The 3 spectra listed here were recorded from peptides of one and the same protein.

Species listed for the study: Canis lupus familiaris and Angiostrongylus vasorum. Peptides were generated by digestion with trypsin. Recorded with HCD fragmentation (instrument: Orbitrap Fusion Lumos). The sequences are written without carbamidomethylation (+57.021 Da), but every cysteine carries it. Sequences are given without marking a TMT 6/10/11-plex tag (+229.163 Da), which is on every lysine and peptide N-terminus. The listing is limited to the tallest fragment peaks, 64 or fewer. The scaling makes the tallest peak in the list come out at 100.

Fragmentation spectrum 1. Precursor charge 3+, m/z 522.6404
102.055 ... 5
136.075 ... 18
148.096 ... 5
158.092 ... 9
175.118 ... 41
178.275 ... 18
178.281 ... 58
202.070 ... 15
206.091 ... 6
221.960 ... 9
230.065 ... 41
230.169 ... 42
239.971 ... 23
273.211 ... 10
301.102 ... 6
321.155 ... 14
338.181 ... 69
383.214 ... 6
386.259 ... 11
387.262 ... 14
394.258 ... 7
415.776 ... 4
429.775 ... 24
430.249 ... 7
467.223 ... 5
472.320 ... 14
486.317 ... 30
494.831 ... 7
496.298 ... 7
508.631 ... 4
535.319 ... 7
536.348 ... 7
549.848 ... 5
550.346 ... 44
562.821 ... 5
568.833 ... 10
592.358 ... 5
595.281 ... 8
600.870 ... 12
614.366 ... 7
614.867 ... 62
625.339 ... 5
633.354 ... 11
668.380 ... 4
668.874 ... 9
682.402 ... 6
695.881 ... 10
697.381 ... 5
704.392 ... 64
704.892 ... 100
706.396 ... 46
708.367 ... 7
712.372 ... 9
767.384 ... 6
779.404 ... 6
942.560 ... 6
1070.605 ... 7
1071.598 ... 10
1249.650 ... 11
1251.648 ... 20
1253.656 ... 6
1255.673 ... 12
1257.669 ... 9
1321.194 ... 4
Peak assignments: 175.118 is y1; 338.181 is y2; 467.223 is y3; 595.281 is y4; 708.367 is y5; 779.404 is y6; 568.833 is y7++; 633.354 is y8++; 430.249 is b2; 394.258 is b3++; 429.775 is b4++; 486.317 is b5++; 550.346 is b6++; 614.867 is b7++; 158.092 is y1-NH3; 321.155 is y2-NH3; 273.211 is a1; 102.055 is E immonium; 136.075 is Y immonium; 230.169 is whole tag
Peptide call: AEKALQEYR
How sure: 0.99

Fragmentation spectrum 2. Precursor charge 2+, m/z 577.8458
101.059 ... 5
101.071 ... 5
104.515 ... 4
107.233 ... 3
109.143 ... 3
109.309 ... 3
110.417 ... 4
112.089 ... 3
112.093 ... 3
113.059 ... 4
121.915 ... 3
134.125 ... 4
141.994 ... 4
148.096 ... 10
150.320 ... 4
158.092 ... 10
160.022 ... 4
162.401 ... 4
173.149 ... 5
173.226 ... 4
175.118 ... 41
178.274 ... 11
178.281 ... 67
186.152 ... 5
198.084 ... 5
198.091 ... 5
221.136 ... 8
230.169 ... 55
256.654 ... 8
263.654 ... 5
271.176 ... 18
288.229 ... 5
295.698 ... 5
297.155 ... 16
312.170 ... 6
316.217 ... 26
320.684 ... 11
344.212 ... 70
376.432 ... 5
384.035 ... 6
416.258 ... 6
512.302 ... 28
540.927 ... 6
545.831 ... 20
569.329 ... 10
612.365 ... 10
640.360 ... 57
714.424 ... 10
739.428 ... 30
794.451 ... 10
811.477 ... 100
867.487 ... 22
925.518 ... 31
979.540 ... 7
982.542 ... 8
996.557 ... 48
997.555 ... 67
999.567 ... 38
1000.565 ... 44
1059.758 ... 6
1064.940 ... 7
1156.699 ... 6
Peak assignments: 175.118 is y1; 416.258 is y3; 714.424 is y6; 811.477 is y7; 344.212 is b1; 512.302 is b3; 640.360 is b4; 739.428 is b5; 867.487 is b6; 158.092 is y1-NH3; 271.176 is y2-NH3; 794.451 is y7-NH3; 316.217 is a1; 612.365 is a4; 569.329 is prec-NH3++; 297.155 is int. PAQ; 101.071 is Q immonium; 230.169 is whole tag
Peptide call: NPAQVQLR
How sure: 0.99

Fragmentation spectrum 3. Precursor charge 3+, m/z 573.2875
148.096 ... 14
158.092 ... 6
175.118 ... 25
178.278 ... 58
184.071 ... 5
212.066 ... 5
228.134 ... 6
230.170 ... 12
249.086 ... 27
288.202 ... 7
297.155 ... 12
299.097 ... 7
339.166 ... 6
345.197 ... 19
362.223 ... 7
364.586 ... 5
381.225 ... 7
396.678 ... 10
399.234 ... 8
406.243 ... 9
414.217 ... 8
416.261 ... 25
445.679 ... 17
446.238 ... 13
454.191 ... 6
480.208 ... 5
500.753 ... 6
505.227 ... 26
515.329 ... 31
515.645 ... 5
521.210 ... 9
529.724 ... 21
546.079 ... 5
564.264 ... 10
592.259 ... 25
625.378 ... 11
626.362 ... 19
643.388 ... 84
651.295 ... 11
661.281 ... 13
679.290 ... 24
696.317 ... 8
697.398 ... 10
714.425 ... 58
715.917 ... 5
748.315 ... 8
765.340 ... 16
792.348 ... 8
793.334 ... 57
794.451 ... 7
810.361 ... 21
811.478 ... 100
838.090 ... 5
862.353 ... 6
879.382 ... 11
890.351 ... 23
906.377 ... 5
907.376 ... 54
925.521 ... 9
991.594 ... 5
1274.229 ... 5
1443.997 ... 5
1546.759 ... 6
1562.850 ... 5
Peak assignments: 175.118 is y1; 288.202 is y2; 416.261 is y3; 515.329 is y4; 643.388 is y5; 714.425 is y6; 811.478 is y7; 406.243 is y7++; 925.521 is y8; 345.197 is b1; 505.227 is b2; 592.259 is b3; 679.290 is b4; 793.334 is b5; 907.376 is b6; 158.092 is y1-NH3; 399.234 is y3-NH3; 626.362 is y5-NH3; 697.398 is y6-NH3; 794.451 is y7-NH3; 661.281 is b4-H2O; 890.351 is b6-NH3; 564.264 is a3; 651.295 is a4; 765.340 is a5; 879.382 is a6; 228.134 is int. QV; 297.155 is int. PAQ; 230.170 is whole tag
Peptide call: DCSSNNPAQVQLR
How sure: 0.99

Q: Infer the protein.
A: Clusterin (CLU, P25473, Canis lupus).

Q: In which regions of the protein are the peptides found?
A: DCSSNNPAQVQLR (308-320), NPAQVQLR (313-320), AEKALQEYR (431-439).

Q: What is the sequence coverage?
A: Of 445 residues, they cover 22 (5%).